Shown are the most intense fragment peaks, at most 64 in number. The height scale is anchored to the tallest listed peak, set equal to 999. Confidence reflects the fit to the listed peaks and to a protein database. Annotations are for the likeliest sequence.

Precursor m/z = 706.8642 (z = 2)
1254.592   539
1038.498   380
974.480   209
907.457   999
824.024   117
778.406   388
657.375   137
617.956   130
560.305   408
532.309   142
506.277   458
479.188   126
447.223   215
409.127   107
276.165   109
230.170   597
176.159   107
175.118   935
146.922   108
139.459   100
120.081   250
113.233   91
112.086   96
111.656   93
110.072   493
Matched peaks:
immonium R-17: 112.086
immonium F: 120.081
y1: 175.118
whole tag: 230.170
y2: 276.165
b2: 447.223
y4: 506.277
a3: 532.309
b3: 560.305
b5: 778.406
b6: 907.457
b7: 1038.498
Call: (tmt)-GC(cam)IFAEMVTR
Confidence in the match: 99%
Modifications: a TMT 6/10/11-plex tag on the N-terminus and carbamidomethylation on C2
Monoisotopic mass: 1411.7155 Da
Error: -1.2 ppm
Bond coverage: 7 of 9
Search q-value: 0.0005
Precursor neutral mass: 1411.714 Da
Termini: one end was not made by the enzyme

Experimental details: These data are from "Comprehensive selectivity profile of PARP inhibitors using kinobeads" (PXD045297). Source species: Homo sapiens. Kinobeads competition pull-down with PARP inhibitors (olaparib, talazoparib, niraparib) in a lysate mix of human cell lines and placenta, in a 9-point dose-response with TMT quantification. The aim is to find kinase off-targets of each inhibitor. Experimental condition: material: lysate mix of HEK293, K-562, HepG2 cells and placenta; method: kinobeads pull-down, TMT labelled. Digestion: trypsin.